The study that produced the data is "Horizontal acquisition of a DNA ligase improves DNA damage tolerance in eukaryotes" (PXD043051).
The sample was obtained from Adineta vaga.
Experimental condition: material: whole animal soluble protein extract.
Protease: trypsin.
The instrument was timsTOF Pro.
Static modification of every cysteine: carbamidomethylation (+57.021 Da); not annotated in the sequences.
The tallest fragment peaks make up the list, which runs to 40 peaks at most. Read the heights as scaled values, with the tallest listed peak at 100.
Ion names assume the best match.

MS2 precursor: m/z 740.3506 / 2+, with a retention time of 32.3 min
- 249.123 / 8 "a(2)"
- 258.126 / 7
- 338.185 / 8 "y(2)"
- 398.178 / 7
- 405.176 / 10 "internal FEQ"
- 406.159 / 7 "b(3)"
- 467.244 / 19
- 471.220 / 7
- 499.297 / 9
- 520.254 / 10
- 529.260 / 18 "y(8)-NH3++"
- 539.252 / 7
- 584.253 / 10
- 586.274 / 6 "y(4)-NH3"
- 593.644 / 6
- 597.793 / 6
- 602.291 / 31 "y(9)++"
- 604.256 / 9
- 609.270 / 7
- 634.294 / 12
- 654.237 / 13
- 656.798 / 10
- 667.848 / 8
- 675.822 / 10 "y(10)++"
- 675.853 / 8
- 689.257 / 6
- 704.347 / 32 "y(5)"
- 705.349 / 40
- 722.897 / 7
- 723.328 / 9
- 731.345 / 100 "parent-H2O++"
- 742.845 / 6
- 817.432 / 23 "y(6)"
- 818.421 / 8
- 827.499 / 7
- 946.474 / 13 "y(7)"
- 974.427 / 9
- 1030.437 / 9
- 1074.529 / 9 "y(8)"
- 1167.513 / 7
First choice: EFEQELTHQYR
How sure: confident, 99%
Modified residues: none
Molecular formula: C65H94N18O22
Calculated monoisotopic mass: 1478.6790 Da
Intensity explained: 51%
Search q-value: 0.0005
Measured neutral mass: 1478.687 Da